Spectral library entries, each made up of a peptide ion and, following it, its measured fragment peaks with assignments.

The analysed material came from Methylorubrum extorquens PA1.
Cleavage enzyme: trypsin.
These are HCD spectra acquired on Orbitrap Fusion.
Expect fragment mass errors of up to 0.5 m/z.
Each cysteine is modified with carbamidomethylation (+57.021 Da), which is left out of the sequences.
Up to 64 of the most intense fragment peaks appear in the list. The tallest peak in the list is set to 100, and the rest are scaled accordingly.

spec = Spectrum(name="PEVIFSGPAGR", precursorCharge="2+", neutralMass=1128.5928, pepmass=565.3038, ms2=[(691.44, 100, "y7"), (326.12, 88, "b3"), (227.06, 86, "b2"), (775.45, 61), (804.57, 53, "y8"), (242.16, 44), (544.27, 43, "y6"), (199.15, 41, "a2"), (903.61, 40, "y9"), (171.17, 33), (457.16, 30, "y5"), (143.17, 23), (688.42, 17), (472.30, 16), (411.28, 16, "a4"), (327.15, 15), (904.63, 15, "y9 isotope"), (776.45, 14), (400.09, 14, "y4"), (805.52, 12, "y8 isotope"), (545.23, 11, "y6 isotope"), (1032.78, 11, "y10"), (692.61, 10, "y7 isotope"), (888.58, 10), (157.17, 10, "y1-18"), (185.20, 9), (556.43, 8, "precursor-18^2+"), (587.30, 8), (373.22, 8), (739.43, 7), (439.15, 7, "b4"), (272.13, 7), (473.28, 7), (607.16, 7), (370.15, 6), (298.13, 6, "a3"), (526.53, 6), (558.27, 6, "a5"), (329.26, 6), (197.15, 6), (428.21, 6), (619.27, 6), (959.60, 5), (689.43, 5), (201.16, 5), (228.14, 5), (1033.82, 5, "y10 isotope"), (320.34, 5), (440.24, 5), (602.16, 4), (488.14, 4), (740.56, 4), (158.05, 4), (471.33, 4), (452.95, 4), (720.16, 4), (355.14, 3), (625.81, 3), (591.00, 3), (546.14, 3), (401.41, 3), (671.52, 3), (568.50, 3), (367.20, 3)])
How sure: confident

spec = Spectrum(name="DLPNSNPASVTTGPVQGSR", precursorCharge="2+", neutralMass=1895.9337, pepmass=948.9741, ms2=[(835.08, 100, "y17^2+"), (1256.71, 66, "y13"), (902.55, 61, "y9"), (826.32, 32), (413.15, 31), (700.42, 29, "y7"), (212.12, 26, "b2-17"), (1257.71, 22, "y13 isotope"), (1001.59, 22, "y10"), (801.63, 20, "y8"), (1088.64, 20, "y11"), (643.49, 17, "y6"), (395.14, 16), (443.34, 15), (319.21, 12, "y3"), (299.18, 10), (624.31, 10, "b6-17"), (447.15, 10, "y4"), (396.06, 9), (903.62, 9, "y9 isotope"), (281.04, 8), (1370.77, 8, "y14"), (527.27, 8, "b5"), (827.01, 7), (628.91, 7, "y13^2+"), (808.63, 7), (623.20, 6), (564.36, 6), (940.44, 6), (792.54, 6, "b8-17"), (786.61, 6, "y16^2+"), (229.06, 5, "b2"), (732.34, 5), (802.56, 5, "y8 isotope"), (701.43, 5, "y7 isotope"), (581.40, 5), (721.57, 5), (444.13, 5), (528.36, 5), (750.45, 5), (316.17, 5), (1159.79, 5, "y12"), (668.24, 5), (833.73, 5), (734.80, 5), (414.24, 5), (749.42, 4), (1238.82, 4, "y13-18"), (596.34, 4), (385.15, 4), (899.81, 4), (676.86, 4), (866.44, 4), (836.32, 4), (184.19, 4), (571.50, 4), (586.20, 4), (694.79, 4), (782.61, 4), (1457.82, 4, "y15"), (412.02, 4), (326.19, 4, "b3"), (793.71, 4, "b8-17 isotope"), (878.43, 4, "b9-18")])
How sure: confident

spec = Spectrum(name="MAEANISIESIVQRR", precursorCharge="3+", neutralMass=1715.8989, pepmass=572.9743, ms2=[(758.15, 100, "y13^2+"), (793.72, 84, "y14^2+"), (693.73, 65, "b13^2+ or y12^2+"), (175.13, 35, "y1"), (758.96, 29), (544.64, 27, "y9^2+"), (794.61, 23), (203.11, 19, "b2"), (130.25, 16), (657.86, 16, "y11^2+"), (658.48, 14), (515.32, 11), (749.48, 10), (673.54, 9), (600.95, 8, "y10^2+"), (567.92, 7), (297.18, 6), (129.20, 6), (785.50, 6), (798.93, 6), (701.45, 6), (201.16, 6), (308.61, 5), (332.05, 5, "b3"), (500.77, 5, "y8^2+"), (608.28, 5), (472.14, 5), (813.66, 5), (870.62, 5), (120.16, 4), (157.15, 4), (694.92, 4), (601.73, 4), (379.88, 4), (479.82, 4), (763.84, 4), (364.19, 4), (815.52, 4), (464.62, 4), (609.35, 4), (649.96, 4), (605.95, 4), (750.38, 4), (444.16, 4), (682.50, 4), (204.15, 4), (714.58, 3), (557.21, 3), (382.30, 3), (542.34, 3), (361.99, 3), (800.93, 3), (1012.58, 3), (696.37, 3), (933.60, 3), (357.37, 3), (563.96, 3), (392.97, 3), (131.15, 3), (344.20, 3), (591.69, 3), (700.37, 3), (871.36, 3), (341.24, 3)])
How sure: confident

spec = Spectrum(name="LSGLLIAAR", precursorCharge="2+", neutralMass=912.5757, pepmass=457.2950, ms2=[(430.23, 100, "y4"), (543.52, 84, "y5"), (268.97, 81), (713.67, 68, "y7"), (120.20, 60), (616.64, 54), (257.97, 52, "b3"), (371.27, 52, "b4"), (175.21, 48, "y1"), (800.70, 47, "y8"), (267.90, 40), (159.05, 38), (173.07, 38, "a2"), (185.18, 35), (240.11, 35, "b3-18"), (617.51, 34), (318.99, 34), (267.03, 34), (201.14, 33, "b2"), (129.27, 32), (131.22, 32), (326.22, 30), (782.58, 30, "y8-18"), (544.38, 28, "y5 isotope"), (558.30, 28), (143.24, 27), (211.11, 27), (186.12, 27), (547.68, 26), (618.36, 26), (295.25, 25), (645.64, 25), (155.19, 24), (246.16, 24, "y2"), (284.13, 23), (121.26, 23), (338.21, 22), (516.21, 22), (700.71, 21), (136.18, 20), (233.13, 20), (611.36, 20), (699.48, 19), (296.02, 19), (130.19, 19), (371.97, 19), (351.28, 19), (403.29, 18), (344.26, 18), (529.43, 18), (272.17, 17), (448.73, 17), (223.21, 17), (431.20, 17, "y4 isotope"), (213.16, 17), (405.13, 17), (715.48, 17), (339.15, 16), (306.38, 16), (523.31, 16), (531.54, 16), (545.18, 16), (575.83, 16), (325.40, 16)])
How sure: confident

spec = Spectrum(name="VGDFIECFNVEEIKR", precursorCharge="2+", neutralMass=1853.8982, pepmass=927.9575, ms2=[(1323.68, 100, "y10"), (1194.65, 84, "y9"), (887.60, 51, "y7"), (391.22, 50, "a4"), (792.54, 46, "y12^2+"), (272.03, 38, "b3"), (1034.50, 37, "y8"), (419.27, 35, "b4"), (1324.67, 35, "y10 isotope"), (433.17, 33), (719.28, 32, "y11^2+"), (919.14, 31, "precursor-18^2+"), (850.38, 31, "y13^2+"), (878.57, 29, "y14^2+"), (1436.76, 29, "y11"), (175.20, 29, "y1"), (1195.78, 28, "y9 isotope"), (674.53, 28, "y5"), (320.07, 25), (781.21, 23), (1035.44, 22, "y8 isotope"), (120.17, 21, "imm(F)"), (662.39, 21, "y10^2+"), (653.57, 21), (303.20, 20, "y2"), (773.70, 20), (661.34, 19, "b6"), (545.37, 19, "y4"), (487.20, 18), (504.38, 18, "a5"), (1305.68, 18, "y10-18"), (532.35, 16, "b5"), (383.06, 16), (920.12, 16), (689.13, 16), (414.53, 15), (233.16, 15), (766.69, 14), (768.97, 14), (416.29, 13, "y3"), (399.17, 12), (597.77, 12, "y9^2+"), (883.08, 12), (405.19, 12), (760.03, 12), (562.33, 11), (290.21, 11), (828.34, 11), (488.21, 11), (490.35, 11), (968.53, 11, "b8"), (845.55, 10), (678.31, 10), (909.73, 10), (668.10, 10), (675.65, 10, "y5 isotope"), (1187.05, 10), (798.50, 9), (558.16, 9), (1023.36, 9), (616.28, 9), (1463.43, 9), (806.73, 9), (1177.56, 9)])
How sure: confident

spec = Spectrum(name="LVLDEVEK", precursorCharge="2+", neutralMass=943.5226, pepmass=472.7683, ms2=[(185.14, 100, "a2"), (732.44, 88, "y6"), (213.16, 37, "b2"), (733.41, 18, "y6 isotope"), (129.30, 14, "y1-18"), (401.72, 14), (457.21, 14), (619.39, 13, "y5"), (504.39, 12, "y4"), (358.01, 12), (831.63, 10, "y7"), (276.11, 10, "y2"), (229.11, 9), (567.29, 9), (516.60, 8), (258.13, 8, "y2-18"), (375.24, 8, "y3"), (147.12, 7, "y1"), (613.43, 7), (441.07, 6), (175.15, 6), (467.46, 6), (624.11, 6), (455.49, 5), (212.46, 5), (245.14, 5), (466.42, 5), (307.21, 4), (186.12, 4), (201.18, 4), (227.09, 4), (445.27, 4), (573.39, 4), (442.28, 4), (546.08, 4), (302.00, 4), (486.31, 4, "y4-18"), (620.37, 4, "y5 isotope"), (344.06, 4), (130.22, 4), (183.24, 4), (120.24, 4), (369.21, 4), (614.39, 3), (426.47, 3), (461.88, 3), (157.05, 3), (240.11, 3), (136.08, 3), (340.15, 3), (211.26, 3), (505.45, 3, "y4 isotope"), (434.28, 3), (602.22, 3), (143.32, 3), (832.59, 3, "y7 isotope"), (214.15, 3), (453.11, 3), (160.15, 3), (171.08, 3), (405.41, 3), (599.34, 3), (545.34, 3), (383.03, 3)])
How sure: confident